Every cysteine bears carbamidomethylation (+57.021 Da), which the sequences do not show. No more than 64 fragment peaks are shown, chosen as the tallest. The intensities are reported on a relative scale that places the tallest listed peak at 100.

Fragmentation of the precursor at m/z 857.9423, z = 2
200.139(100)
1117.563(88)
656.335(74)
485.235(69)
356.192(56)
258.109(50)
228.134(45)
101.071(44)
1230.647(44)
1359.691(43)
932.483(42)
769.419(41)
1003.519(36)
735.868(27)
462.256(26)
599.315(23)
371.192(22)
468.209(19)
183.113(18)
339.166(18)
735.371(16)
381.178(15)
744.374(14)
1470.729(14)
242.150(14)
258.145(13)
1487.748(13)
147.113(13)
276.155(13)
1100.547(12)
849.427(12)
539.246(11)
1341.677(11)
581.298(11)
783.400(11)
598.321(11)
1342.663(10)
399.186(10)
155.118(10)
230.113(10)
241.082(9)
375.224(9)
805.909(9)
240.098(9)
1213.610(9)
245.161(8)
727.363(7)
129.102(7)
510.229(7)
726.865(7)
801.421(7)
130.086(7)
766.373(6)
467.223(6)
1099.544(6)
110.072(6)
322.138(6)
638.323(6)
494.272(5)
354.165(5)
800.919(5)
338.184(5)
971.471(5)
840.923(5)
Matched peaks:
101.071	immonium Q
110.072	immonium H
129.102	y1-H2O
130.086	y1-NH3
147.113	y1
200.139	a2
228.134	b2
230.113	int QE-CO
240.098	int QE-H2O
242.150	int LQ
258.109	int QE
258.145	y2-H2O
276.155	y2
338.184	b3-H2O
339.166	b3-NH3
356.192	b3
371.192	int LQE
375.224	y3
462.256	y4
467.223	b4-H2O
468.209	b4-NH3
485.235	b4
581.298	b5-NH3
598.321	b5
599.315	y5
638.323	y6-H2O
656.335	y6
735.371	y13-H2O++
735.868	y13-NH3++
744.374	y13++
766.373	b7-NH3
769.419	y7
783.400	b7
800.919	y14++
801.421	y14++ isotope
849.427	precursor-NH3++
932.483	y8
1003.519	y9
1099.544	b10-NH3
1117.563	y10
1213.610	y11-NH3
1230.647	y11
1341.677	y12-H2O
1342.663	y12-NH3
1359.691	y12
1470.729	y13-NH3
1487.748	y13
Top candidate: NLQEINAYIGHSVEK
Confidence: 0.99
Could also be: none found
Modified residues: none
Elemental formula: C75H119N21O25
Error: +0.8 ppm
Organism: Homo sapiens
Order taken from the database: none

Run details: The biological source of the sample is Homo sapiens. Experimental condition: method: Q Exactive, LC-MS/MS. For digestion, trypsin was used. The peptide ions were fragmented by HCD.